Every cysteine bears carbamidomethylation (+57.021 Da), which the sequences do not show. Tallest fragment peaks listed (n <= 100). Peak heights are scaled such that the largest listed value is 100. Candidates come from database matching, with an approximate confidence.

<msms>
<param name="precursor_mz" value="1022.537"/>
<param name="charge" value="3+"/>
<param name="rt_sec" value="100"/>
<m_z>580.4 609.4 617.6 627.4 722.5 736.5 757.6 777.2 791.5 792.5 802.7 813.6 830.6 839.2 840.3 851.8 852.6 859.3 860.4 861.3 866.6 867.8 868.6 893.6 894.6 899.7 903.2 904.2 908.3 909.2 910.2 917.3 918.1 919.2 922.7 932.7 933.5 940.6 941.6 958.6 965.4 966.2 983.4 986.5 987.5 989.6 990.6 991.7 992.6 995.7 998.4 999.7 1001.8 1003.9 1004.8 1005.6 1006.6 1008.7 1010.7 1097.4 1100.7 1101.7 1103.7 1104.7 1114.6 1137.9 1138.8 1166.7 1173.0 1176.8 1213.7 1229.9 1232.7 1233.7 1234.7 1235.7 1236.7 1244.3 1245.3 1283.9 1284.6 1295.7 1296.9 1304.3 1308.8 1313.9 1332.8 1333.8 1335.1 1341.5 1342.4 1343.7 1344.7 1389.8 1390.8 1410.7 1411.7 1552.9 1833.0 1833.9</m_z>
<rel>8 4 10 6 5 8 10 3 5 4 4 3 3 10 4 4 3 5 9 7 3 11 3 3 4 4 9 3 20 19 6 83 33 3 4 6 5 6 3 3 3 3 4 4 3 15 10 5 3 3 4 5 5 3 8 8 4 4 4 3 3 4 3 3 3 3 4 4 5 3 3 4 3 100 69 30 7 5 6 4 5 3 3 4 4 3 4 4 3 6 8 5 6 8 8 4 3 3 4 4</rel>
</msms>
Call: LANQHNIPLVIDNAYGVPFPGIIFSEAR
Confidence: 90%
Precursor neutral mass: 3064.589 Da
Assigned peaks:
- y5, 609.4
- y11++, 617.6
- y6, 722.5
- b14++, 757.6
- b7, 791.5
- b15++, 839.2
- y16-H2O++ or a8, 860.4
- b16++, 867.8
- b17-H2O++, 908.3
- b17++, 917.3
- y9, 989.6
- y9 13C, 990.6
- b10, 1100.7
- b11, 1213.7
- y11, 1233.7
- y11 13C, 1234.7
- y12, 1332.8
- y13, 1389.8
- y13 13C, 1390.8
- y14, 1552.9
- b17, 1833.0
- b17 13C, 1833.9

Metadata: The digesting enzyme was trypsin. Note that the instrument was LTQ Orbitrap Velos. Fragment tolerance: 0.5 m/z.